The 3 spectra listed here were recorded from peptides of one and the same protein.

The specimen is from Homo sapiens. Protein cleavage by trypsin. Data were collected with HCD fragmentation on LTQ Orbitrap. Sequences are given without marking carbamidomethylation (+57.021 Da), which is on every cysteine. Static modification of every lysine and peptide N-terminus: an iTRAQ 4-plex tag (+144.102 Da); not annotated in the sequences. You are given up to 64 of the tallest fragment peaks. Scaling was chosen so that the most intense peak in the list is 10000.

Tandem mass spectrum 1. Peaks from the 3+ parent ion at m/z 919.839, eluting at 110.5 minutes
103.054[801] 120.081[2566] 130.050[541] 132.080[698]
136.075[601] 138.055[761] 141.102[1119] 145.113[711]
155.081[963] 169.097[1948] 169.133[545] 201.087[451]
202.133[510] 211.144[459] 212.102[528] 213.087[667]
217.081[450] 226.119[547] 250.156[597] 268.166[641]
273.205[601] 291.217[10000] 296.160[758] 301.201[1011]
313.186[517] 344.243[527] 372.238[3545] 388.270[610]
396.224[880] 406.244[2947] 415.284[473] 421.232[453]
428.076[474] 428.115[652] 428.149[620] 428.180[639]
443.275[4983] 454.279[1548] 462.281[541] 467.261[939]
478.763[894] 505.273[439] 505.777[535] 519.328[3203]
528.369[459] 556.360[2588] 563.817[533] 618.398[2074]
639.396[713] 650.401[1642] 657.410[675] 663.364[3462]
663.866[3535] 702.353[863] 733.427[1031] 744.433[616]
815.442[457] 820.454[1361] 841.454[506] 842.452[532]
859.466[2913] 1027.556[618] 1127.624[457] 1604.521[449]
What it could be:
1. GVAALTSDPAVQAIVLDTASDVLDK, 0.99
Assignments: {"internal-PA-CO": 141.102, "internal-PA": 169.097, "b1+": 202.133, "internal-DP": 213.087, "internal-DT": 217.081, "internal-PAV": 268.166, "a2+": 273.205, "y1+": 291.217, "b2+": 301.201, "a3+": 344.243, "b3+": 372.238, "internal-PAVQ": 396.224, "y2+": 406.244, "a4+": 415.284, "b4+": 443.275, "internal-PAVQA": 467.261, "y3+": 519.328, "a5+": 528.369, "b5+": 556.360, "y4+": 618.398, "b6-H2O+": 639.396, "b6+": 657.410, "y5+": 733.427, "b7+": 744.433, "y6+": 820.454, "b8-H2O+": 841.454, "b8-H2O+ M+1": 842.452, "b8+": 859.466, "b10+": 1027.556}

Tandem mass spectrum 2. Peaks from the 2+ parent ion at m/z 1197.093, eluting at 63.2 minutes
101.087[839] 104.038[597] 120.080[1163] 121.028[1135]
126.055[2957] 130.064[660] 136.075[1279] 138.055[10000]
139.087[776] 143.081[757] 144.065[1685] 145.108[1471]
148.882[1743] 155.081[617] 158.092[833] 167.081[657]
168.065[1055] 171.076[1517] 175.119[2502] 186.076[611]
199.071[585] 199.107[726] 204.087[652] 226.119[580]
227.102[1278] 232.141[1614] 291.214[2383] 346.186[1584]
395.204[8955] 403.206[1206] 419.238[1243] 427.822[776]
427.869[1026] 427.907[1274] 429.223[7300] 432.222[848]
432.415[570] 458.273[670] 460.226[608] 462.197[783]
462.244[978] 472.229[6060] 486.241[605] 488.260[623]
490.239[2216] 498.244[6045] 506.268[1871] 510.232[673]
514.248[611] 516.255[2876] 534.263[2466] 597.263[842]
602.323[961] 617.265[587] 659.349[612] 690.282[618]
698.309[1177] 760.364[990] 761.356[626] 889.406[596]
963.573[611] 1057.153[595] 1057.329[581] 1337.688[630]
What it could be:
1. SNTSPEELGPLANQLTSDYGR, 0.99
Assignments: {"immonium Y": 136.075, "whole tag": 145.108, "y1-NH3+": 158.092, "y1+": 175.119, "b1+": 232.141, "b2+": 346.186, "y3+": 395.204, "a3+": 419.238, "b3-H2O+": 429.223, "a4+": 506.268, "y4+": 510.232, "b4-H2O+": 516.255, "b4+": 534.263, "y5+": 597.263, "y6+": 698.309, "b6+": 760.364, "b7+": 889.406}

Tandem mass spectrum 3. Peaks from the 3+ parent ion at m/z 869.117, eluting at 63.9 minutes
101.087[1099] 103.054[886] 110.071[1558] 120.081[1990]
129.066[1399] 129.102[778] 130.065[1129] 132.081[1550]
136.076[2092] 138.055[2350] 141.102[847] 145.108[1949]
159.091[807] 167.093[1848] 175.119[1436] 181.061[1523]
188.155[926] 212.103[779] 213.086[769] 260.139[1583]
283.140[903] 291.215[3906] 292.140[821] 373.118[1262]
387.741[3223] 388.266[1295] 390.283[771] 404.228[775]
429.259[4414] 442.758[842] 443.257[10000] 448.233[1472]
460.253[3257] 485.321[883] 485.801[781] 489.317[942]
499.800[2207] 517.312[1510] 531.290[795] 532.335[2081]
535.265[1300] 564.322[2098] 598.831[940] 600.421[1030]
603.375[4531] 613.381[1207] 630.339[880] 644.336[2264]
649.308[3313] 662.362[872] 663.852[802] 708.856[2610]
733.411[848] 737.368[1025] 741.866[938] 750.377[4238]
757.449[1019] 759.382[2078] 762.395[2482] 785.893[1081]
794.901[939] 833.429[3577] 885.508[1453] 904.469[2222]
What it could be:
1. DKAPGQLECETAIAALNSCLR, 0.99
Assignments: {"whole tag": 145.108, "y1+": 175.119, "b1+": 260.139, "internal-PGQ": 283.140, "b6++": 443.257, "y3+": 448.233, "b7++": 499.800, "b2+": 532.335, "y4+": 535.265, "b8++": 564.322, "b3+": 603.375, "b9++": 644.336, "y5+": 649.308, "b10++": 708.856, "b11-H2O++": 750.377, "b5+": 757.449, "b11++": 759.382, "y6+": 762.395, "b12-H2O++": 785.893, "b12++": 794.901, "y7+": 833.429, "b6+": 885.508, "y8+": 904.469}

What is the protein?
Talin-1 (TLN1, Q9Y490).